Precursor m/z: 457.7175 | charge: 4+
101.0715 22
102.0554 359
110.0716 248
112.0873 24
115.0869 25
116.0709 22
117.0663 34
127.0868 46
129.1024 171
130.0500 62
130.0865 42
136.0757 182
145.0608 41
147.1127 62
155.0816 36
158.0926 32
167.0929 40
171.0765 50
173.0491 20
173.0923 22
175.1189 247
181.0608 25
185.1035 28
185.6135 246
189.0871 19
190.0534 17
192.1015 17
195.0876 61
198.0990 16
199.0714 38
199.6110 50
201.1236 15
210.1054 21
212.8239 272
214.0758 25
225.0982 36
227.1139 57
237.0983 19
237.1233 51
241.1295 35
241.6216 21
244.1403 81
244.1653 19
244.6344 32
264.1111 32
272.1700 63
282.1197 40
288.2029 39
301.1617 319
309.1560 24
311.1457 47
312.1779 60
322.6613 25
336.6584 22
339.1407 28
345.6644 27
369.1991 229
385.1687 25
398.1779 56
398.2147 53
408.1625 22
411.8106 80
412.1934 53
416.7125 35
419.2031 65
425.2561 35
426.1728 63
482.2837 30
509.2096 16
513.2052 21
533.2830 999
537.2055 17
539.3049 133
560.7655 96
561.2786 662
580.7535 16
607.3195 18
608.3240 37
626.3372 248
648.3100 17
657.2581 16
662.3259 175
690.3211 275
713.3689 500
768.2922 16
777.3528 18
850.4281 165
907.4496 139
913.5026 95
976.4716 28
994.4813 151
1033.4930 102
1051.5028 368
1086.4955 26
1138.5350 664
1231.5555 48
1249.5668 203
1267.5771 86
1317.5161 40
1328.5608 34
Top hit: QVMVWDHELEWAER
Assignment confidence: uncertain
Other possibilities: none in contention
Neutral mass: 1826.841 Da
Peak identities:
101.0715: a1
102.0554: immonium E
110.0716: immonium H
112.0873: immonium R-NH3
158.0926: y1-NH3
175.1189: y1
336.6584: y5-H2O++
345.6644: y5++
560.7655: b9-H2O++
561.2786: y4
690.3211: y5
1051.5028: y8-H2O
1138.5350: b9
1249.5668: b10-H2O
1267.5771: b10

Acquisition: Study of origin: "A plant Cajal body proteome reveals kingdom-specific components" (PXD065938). Sample: Nicotiana benthamiana. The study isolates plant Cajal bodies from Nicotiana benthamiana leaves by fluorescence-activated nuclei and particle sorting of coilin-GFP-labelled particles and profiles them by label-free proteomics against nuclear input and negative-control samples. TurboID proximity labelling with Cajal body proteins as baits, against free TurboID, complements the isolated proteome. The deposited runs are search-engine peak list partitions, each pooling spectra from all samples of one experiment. The sample: material: leaf; extract: streptavidin-enriched biotinylated proteins; treatment: biotin labelling; method: Q Exactive HF, top7; pooled peak list. Digestion: trypsin. The software merged each recognised isotope cluster into one peak at charge 1.